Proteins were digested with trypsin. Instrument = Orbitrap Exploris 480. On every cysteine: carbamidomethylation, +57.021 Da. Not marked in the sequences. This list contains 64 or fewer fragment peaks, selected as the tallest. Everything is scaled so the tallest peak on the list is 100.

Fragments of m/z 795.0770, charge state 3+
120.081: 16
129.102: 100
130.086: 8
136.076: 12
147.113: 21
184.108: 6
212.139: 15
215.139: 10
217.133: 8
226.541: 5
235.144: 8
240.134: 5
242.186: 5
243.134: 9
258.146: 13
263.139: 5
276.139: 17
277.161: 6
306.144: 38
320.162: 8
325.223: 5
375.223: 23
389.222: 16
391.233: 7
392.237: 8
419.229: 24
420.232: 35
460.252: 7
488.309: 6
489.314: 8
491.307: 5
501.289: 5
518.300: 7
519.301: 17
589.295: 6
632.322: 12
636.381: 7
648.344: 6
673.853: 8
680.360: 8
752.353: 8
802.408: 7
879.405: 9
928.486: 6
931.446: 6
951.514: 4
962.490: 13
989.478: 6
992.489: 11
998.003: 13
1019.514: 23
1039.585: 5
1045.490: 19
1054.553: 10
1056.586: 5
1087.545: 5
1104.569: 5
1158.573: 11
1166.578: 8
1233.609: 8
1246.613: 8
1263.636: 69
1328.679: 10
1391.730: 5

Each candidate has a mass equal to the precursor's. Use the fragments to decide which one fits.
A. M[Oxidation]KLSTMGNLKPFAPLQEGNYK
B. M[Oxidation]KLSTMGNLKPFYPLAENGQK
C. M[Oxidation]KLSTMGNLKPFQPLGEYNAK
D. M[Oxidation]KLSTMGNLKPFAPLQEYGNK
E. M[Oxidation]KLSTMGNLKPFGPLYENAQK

E, that is, M[Oxidation]KLSTMGNLKPFGPLYENAQK. b and y ions matched in the spectrum: 12 for A, 12 for B, 12 for C, 12 for D and 16 for E.

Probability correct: 0.99
Interpreted peaks:
ion	m/z
imm. F	120.08
y1-H2O	129.10
y1-NH3	130.09
imm. Y	136.08
y1	147.11
b2-CH4SO	212.14
y2-NH3	258.15
b2	276.14
b3-CH4SO	325.22
b3	389.22
y4	460.25
y5	589.30
y11++	632.32
b12-H2O++	673.85
y6	752.35
b8	879.41
b9-CH4SO	928.49
y8	962.49
b9	992.49
y18++	998.00
y9	1019.51
y19++	1054.55
b10-CH4SO	1056.59
y10	1166.58
y11-NH3	1246.61
y11	1263.64
y12	1391.73